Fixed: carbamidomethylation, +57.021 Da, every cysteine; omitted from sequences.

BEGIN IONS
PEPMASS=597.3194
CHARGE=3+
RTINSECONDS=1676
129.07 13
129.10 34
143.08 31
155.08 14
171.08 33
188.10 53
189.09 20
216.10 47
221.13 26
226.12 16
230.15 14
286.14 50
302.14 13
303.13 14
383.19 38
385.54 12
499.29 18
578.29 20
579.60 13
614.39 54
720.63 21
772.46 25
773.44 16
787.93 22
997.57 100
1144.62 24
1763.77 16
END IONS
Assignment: NTGGSTKFPQGTPVTAVK (fairly high)
Modified residues: none
Calculated monoisotopic mass: 1788.9370 Da
Error: -0.4 ppm
Intensity explained: 60%
Cleavages seen: 5 of 17
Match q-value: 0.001
Protein's organism: Dictyostelium discoideum
Interpreted peaks: 129.10: y1-H2O | 171.08: int(ST-H2O) | 188.10: a2 | 189.09: int(ST) | 216.10: b2 | 230.15: int(TK) | 303.13: int(TGGS) | 499.29: y10^2+ | 614.39: y6 | 772.46: y8 | 787.93: y16^2+ | 997.57: y10 | 1144.62: y11

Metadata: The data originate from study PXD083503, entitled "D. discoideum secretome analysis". The analysed material came from Dictyostelium discoideum. Sample details: material: culture supernatant (secretome); treatment: starvation; time: 6 h; medium: phosphate buffer-sorbitol with 100 µM CaCl2. Protease used: trypsin. Source instrument: Q Exactive.